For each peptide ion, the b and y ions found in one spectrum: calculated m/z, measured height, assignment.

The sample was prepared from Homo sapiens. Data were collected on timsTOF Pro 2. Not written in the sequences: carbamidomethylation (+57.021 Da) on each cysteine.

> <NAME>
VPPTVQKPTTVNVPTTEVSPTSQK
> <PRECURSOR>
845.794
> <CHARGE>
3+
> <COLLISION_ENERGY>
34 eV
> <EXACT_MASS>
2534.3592
              Ion m/z    relative abundance            assignment
-----------------------------------------------------------------
             560.3038                   377                    y5
             574.8373                   627                 b11++
             587.8011                   999                 y11++
             622.3559                   627                    b6
             637.3353                   666                 y12++
             647.3359                   339                    y6
             681.3930                   810                 b13++
             729.9194                   355                 b14++
             746.4043                   250                    y7
             957.5126                   638                 y18++
             988.5386                   955                 b19++
            1021.5419                   616                 y19++
            1071.0760                   422                 y20++
            1148.6674                   122                   b11
            1170.1262                   710                 y22++
            1174.5950                   577                   y11
            1361.7787                   461                   b13
            1387.7063                   361                   y13
END

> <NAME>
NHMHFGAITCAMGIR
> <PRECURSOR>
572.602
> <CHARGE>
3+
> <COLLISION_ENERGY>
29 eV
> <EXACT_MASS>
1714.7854
              Ion m/z    relative abundance            assignment
-----------------------------------------------------------------
             260.6079                   286                  b4++
             334.1421                   156                  b5++
             345.2245                   210                    y3
             354.1700                   252                  y6++
             362.6528                   332                  b6++
             383.1496                   288                    b3
             398.1714                   410                  b7++
             404.6938                   259                  y7++
             454.7134                   301                  b8++
             476.2650                   379                    y4
             505.2373                   221                  b9++
             520.2085                   536                    b4
             547.3021                   999                    y5
             585.2526                   137                 b10++
             620.7711                   290                 b11++
             667.2769                   196                    b5
             707.3327                   627                    y6
             724.2984                   206                    b6
             732.8491                   210                 y13++
             795.3355                   826                    b7
             801.3785                   271                 y14++
             808.3804                   993                    y7
             908.4196                   166                    b8
             921.4645                   320                    y8
             992.5016                   141                    y9
            1009.4672                   107                    b9
            1049.5231                   360                   y10
            1196.5914                    48                   y11
END

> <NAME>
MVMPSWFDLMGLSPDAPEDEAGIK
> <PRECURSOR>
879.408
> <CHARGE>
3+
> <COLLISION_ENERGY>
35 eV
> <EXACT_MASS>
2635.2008
              Ion m/z    relative abundance            assignment
-----------------------------------------------------------------
             388.2554                   606                    y4
             465.2324                   985                  y9++
             571.2722                   999                 y11++
             614.7882                   599                 y12++
             632.3250                   572                    y6
             858.4203                   627                    y8
             879.4167                   985                 y17++
             929.4575                   710                    y9
            1044.4844                   496                   y10
            1107.5002                   496                    b9
            1138.0330                   551                 y21++
            1141.5371                   255                   y11
            1228.5692                   324                   y12
END

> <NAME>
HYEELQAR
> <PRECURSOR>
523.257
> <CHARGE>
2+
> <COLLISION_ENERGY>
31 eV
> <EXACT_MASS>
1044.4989
              Ion m/z    relative abundance            assignment
-----------------------------------------------------------------
             301.1295                   367                    b2
             430.1721                   428                    b3
             487.2987                   513                    y4
             559.2147                    99                    b4
             616.3413                   506                    y5
             745.3839                   999                    y6
             908.4472                   330                    y7
END

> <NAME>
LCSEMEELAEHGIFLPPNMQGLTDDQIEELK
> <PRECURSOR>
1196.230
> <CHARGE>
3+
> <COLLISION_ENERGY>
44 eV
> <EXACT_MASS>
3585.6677
              Ion m/z    relative abundance            assignment
-----------------------------------------------------------------
             389.2395                   204                    y3
             490.1966                   358                    b4
             621.2371                   264                    b5
             631.3661                   434                    y5
             694.8488                   371                 y12++
             750.2797                   258                    b6
             750.3289                   481                 b13++
             823.8631                   729                 b14++
             874.4517                   339                    y7
             880.4052                   440                 b15++
             914.4433                   999                 y16++
             970.9854                   358                 y17++
             989.4786                   273                    y8
            1044.5195                   440                 y18++
            1063.4435                   276                    b9
            1090.5262                   210                    y9
            1192.4861                   251                   b10
            1198.1018                    28                 y21++
            1260.6318                   210                   y11
            1262.6230                    97                 y22++
            1386.5664                   154                   b12
            1499.6505                   302                   b13
END

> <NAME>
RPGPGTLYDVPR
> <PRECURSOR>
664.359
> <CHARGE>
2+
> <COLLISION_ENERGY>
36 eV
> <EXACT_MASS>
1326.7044
              Ion m/z    relative abundance            assignment
-----------------------------------------------------------------
             371.2401                   612                    y3
             465.2568                   509                    b5
             649.3304                   693                    y5
             762.4145                   337                    y6
             957.4789                   999                    b9
            1056.5472                   184                   b10
            1074.5579                   260                   y10
            1153.6000                   459                   b11
            1171.6106                   256                   y11
END